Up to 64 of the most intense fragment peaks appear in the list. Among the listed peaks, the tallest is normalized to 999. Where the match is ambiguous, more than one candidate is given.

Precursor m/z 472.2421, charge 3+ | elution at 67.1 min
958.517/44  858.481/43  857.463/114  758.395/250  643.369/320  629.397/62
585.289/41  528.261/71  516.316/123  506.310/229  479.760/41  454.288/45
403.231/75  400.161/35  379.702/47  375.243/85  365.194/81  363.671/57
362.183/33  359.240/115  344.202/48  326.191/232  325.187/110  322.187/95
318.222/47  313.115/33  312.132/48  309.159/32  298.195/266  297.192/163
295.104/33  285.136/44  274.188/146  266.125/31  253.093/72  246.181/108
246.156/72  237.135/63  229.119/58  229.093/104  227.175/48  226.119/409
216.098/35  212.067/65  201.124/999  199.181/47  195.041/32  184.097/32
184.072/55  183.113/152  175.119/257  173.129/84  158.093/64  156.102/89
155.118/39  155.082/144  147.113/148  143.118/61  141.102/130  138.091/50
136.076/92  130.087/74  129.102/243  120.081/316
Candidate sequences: {"DLNNTVDHFLAR": "firm, 99%"}
Mods: none
Molecular formula: C61H95N19O20
Calculated monoisotopic mass: 1413.7001 Da
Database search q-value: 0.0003
Taxon: Treponema denticola
Residues the ladder does not order: D1-L2
Fragment annotation: 120.081 -> imm(F), 158.093 -> y1-NH3, 175.119 -> y1, 201.124 -> a2, 216.098 -> int(NT), 229.093 -> int(NN), 229.119 -> b2, 246.156 -> y2, 253.093 -> int(DH), 285.136 -> int(HF), 322.187 -> y5++, 359.240 -> y3, 379.702 -> y6++, 400.161 -> int(DHF), 479.760 -> y8++, 506.310 -> y4, 585.289 -> b10++, 643.369 -> y5, 758.395 -> y6, 857.463 -> y7, 958.517 -> y8

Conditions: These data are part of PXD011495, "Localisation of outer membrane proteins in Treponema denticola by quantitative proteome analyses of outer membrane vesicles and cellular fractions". Sample origin: Treponema denticola ATCC 35405. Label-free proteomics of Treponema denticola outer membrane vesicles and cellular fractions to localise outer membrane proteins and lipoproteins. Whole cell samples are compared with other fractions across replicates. Conditions of this sample: strain: ATCC 35405. For digestion, trypsin was used. Spectra from Q Exactive, fragmentation method HCD.